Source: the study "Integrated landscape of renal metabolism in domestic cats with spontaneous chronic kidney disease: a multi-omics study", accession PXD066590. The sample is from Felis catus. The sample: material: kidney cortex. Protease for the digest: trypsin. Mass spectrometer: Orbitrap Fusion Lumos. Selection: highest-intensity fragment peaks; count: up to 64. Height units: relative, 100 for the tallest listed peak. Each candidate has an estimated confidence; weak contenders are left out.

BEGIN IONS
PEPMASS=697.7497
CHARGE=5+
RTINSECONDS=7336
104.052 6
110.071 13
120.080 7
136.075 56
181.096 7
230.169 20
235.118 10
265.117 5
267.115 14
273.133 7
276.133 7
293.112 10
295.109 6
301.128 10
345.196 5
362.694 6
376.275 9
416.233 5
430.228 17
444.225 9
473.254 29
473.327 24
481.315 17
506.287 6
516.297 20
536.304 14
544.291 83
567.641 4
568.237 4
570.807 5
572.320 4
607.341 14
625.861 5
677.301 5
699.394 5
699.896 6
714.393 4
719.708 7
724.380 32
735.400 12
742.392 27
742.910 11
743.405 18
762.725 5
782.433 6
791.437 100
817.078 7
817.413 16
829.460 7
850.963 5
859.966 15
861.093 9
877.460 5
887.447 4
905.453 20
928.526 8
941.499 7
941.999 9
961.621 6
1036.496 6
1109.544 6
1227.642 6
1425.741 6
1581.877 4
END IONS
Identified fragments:
  376.275 y1+ +K(tmt)
  473.327 y2+ +P
  961.621 y4+ +MK(tmt)
  481.315 y4++
  625.861 y7++ +SSD
  699.394 y8++ +F
  742.910 y9++ +S
  1581.877 y10+ +P
  791.437 y10++
  859.966 y11++ +H
  941.499 y12++ +Y
  719.708 y14+++ +FQ
  762.725 y15+++ +E
  817.078 y16+++ +Y
  345.196 b1+ +(tmt)-D
  416.233 b2+ +A
  473.254 b3+ +G
  544.291 b4+ +A
  742.392 b6+ +PT
  905.453 b7+ +Y
  1036.496 b8+ +M
  782.433 y10-H2O++
  850.963 y11-H2O++
  724.380 b6-H2O+
  887.447 b7-H2O+
  516.297 a4+
  714.393 a6+
  877.460 a7+
  235.118 internal HP
  265.117 internal TY
  267.115 internal YM-CO
  273.133 internal YH-CO
  276.133 internal FQ
  293.112 internal YE
  295.109 internal YM
  301.128 internal YH
  568.237 internal YEFQ
  104.052 immonium M
  110.071 immonium H
  120.080 immonium F
  136.075 immonium Y
  230.169 whole tag
  699.896 y8++ iso1
  743.405 y9++ iso1
  817.413 y16+++ iso1
  941.999 y12++ iso1
Putative IDs:
* (tmt)-DAGAPTYMYEFQYHPSFSSDMK(tmt)PK(tmt) | 99%
Theoretical neutral mass: 3483.7088 Da
Precursor error: +1.0 ppm
Share of listed intensity explained: 83%
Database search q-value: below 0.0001
Stretches of unproven order: P5-T6, F11-Q12, S18-D20, M21-K22